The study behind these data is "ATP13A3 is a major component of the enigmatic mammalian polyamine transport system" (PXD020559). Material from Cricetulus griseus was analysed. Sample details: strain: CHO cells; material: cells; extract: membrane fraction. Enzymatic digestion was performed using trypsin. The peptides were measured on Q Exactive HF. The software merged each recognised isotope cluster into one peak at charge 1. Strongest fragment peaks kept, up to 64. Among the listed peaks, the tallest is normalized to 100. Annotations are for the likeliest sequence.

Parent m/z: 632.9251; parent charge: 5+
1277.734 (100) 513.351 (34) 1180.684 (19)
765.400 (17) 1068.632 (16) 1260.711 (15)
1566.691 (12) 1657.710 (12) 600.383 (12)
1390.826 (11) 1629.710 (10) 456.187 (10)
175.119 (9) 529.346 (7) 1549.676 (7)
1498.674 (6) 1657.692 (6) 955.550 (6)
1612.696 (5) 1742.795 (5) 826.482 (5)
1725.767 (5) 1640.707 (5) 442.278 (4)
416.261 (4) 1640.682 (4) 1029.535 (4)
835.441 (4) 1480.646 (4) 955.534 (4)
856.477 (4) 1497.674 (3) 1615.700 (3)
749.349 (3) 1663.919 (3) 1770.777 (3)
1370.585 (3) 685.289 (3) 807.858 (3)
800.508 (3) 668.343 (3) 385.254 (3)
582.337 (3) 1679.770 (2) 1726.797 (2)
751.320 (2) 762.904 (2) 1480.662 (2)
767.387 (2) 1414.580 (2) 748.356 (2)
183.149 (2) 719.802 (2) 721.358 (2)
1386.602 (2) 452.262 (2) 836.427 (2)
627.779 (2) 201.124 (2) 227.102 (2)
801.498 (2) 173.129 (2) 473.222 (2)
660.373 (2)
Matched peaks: 175.119: y1 +R, 385.254: y3 +PL, 513.351: y4 +K, 826.482: y7 +PTD, 1180.684: y10 +PTR, 1277.734: y11 +P, 1390.826: y12 +L, 1663.919: y14 +C[Carbamidomethyl]I, 1260.711: y22²⁺, 1497.674: b15, 749.349: b15²⁺, 1657.710: b16 +C[Carbamidomethyl], 1770.777: b17 +I, 582.337: y10-NH3²⁺, 1480.646: b15-NH3, 1640.682: b16-NH3, 1629.710: a16, 1742.795: a17, 452.262: PPTR internal
Ranking:
1. KDGSASGTTLLEALDC[Carbamidomethyl]ILPPTRPTDKPLR, carrying a calcium ion in place of two protons (+37.947 Da) at an undetermined site - 40%
2. something unlisted - 60%
Measured neutral mass: 3159.589 Da